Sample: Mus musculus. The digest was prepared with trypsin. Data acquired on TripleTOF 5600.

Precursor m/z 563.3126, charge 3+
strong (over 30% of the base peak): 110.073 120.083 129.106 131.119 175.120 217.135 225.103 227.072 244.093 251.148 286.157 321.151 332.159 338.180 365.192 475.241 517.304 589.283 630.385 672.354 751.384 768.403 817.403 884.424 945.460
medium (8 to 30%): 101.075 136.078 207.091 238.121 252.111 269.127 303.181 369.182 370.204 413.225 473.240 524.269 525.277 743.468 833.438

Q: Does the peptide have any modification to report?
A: No, none.

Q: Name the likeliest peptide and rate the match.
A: SHLHNIDQLLTLQR - confident, 99%

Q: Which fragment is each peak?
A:
  110.073 Imm-H
  175.120 y1
  207.091 b2-H2O
  225.103 b2
  238.121 b4++
  303.181 y2
  338.180 b3
  365.192 internal LHN
  475.241 b4
  517.304 y4
  589.283 b5
  630.385 y5
  743.468 y6
  817.403 b7
  945.460 b8

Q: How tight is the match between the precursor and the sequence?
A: The m/z calculates to 563.3128, so the error is -0.3 ppm.

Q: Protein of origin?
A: Dynein regulatory complex subunit 2 (Ccdc65, Q8VHI7), residues 122 to 135.